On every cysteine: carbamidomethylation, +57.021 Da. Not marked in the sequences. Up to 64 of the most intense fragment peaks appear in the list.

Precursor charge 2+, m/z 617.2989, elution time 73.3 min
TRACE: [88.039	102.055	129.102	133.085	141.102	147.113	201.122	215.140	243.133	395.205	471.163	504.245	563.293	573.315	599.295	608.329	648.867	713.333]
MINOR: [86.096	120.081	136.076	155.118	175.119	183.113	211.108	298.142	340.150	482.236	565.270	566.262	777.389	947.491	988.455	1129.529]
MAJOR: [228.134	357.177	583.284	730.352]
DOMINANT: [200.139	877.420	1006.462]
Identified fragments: 175.12 (y1 +R); 395.21 (y3 +GY); 482.24 (y4 +S); 583.28 (y5 +T); 730.35 (y6 +F); 877.42 (y7 +F); 1006.46 (y8 +E); 228.13 (b2 +NL); 357.18 (b3 +E); 504.25 (b4 +F); 565.27 (y5-18); 566.26 (y5-17); 988.46 (y8-18); 211.11 (b2-17); 340.15 (b3-17); 200.14 (a2); 215.14 (LE-28 internal); 243.13 (LE internal); 86.10 (Imm-L/I); 102.06 (Imm-E); 120.08 (Imm-F); 136.08 (Imm-Y)
Call: NLEFFTSGYR (prob. 99%)
Formula: C57H80N14O17 | Cleavages seen: 7 of 9 | Protein: Canalicular multispecific organic anion transporter 1 (KIW84_013641, A0A9D5GY39) | Residues: 355-364 | Precursor neutral mass: 1232.583 Da | Order taken from the database: N1-L2, G8-Y9

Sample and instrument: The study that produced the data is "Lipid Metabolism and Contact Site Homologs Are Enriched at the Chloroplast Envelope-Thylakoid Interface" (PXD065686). The biological material was derived from Lathyrus oleraceus. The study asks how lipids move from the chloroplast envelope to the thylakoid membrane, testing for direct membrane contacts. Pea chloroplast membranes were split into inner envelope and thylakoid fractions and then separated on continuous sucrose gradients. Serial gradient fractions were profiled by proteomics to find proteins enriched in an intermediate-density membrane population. The sample: material: chloroplast membrane fraction; extract: sucrose gradient membrane fraction, in-gel tryptic digest. Digest: trypsin. Instrument = Orbitrap Eclipse.